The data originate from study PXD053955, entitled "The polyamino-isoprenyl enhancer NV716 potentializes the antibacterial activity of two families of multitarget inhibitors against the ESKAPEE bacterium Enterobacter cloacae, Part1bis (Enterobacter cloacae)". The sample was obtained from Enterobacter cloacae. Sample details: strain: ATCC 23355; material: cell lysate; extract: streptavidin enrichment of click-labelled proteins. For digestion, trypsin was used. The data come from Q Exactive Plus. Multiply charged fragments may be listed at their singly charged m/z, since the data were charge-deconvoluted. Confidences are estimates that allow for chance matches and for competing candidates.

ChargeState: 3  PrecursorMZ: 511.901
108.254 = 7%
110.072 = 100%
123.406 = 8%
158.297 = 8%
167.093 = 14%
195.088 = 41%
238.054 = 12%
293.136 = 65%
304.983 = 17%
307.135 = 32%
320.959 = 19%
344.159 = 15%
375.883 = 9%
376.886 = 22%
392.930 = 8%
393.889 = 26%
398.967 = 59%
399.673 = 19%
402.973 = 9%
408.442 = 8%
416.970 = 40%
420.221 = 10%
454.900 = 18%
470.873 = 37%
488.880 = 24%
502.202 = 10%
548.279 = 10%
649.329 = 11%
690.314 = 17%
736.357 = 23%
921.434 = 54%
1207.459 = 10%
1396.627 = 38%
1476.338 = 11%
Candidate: HGHSGHGQSTQTGSR - high
Modified residues: none
Intensity explained: 45%
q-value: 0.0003
Protein: Filaggrin-2 (FLG2, Q5D862)
Protein positions: 1324-1338
Observed mass: 1532.681 Da
Order not fixed by the main ion series: H3-H6, G7-Q8, T12-R15
Assigned peaks: 110.072 is immonium H; 921.434 is y9; 195.088 is b2; 1396.627 is y14; 307.135 is b6²⁺; 736.357 is y7; 399.673 is b8²⁺; 690.314 is y14-NH3²⁺; 167.093 is a2; 649.329 is y6; 420.221 is y4; 548.279 is y5